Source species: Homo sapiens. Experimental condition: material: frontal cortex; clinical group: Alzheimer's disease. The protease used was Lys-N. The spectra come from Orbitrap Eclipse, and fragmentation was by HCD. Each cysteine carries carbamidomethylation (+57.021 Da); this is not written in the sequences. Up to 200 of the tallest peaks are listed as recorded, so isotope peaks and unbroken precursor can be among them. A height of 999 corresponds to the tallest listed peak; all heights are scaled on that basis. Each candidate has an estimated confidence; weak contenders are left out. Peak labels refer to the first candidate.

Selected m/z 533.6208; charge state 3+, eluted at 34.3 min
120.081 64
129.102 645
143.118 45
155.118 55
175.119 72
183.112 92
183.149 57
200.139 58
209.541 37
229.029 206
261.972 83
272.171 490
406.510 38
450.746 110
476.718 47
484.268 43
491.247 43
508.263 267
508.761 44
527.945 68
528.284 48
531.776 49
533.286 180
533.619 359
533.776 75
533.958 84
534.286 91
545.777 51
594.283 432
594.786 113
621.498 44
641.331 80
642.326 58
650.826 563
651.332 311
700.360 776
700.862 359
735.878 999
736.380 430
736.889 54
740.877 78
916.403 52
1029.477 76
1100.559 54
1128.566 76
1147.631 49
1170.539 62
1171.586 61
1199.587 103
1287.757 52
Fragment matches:
  175.119 y1
  272.171 y2
  450.746 y7++
  508.263 y8++
  594.283 y10++
  650.826 y11++
  700.360 y12++
  735.878 y13++
  200.139 b2
  641.331 y5-NH3
  1170.539 y10-NH3
  183.112 b2-NH3
  527.945 precursor-NH3+++
  533.619 precursor+++
  508.761 y8++ M+1
  528.284 precursor-NH3+++ M+1
  533.958 precursor+++ M+1
  594.786 y10++ M+1
  651.332 y11++ M+1
  700.862 y12++ M+1
  736.380 y13++ M+1
Putative peptide: KAVLGDDEITREPR [99%]
Modifications: none
Molecular formula: C67H115N21O24
Monoisotopic mass: 1597.8424 Da
Precursor mass error: -1.1 ppm
Bond coverage: 8 of 13
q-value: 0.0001
From protein: Disks large homolog 1 (DLG1, Q12959)
Residues: 452-465
Species: Homo sapiens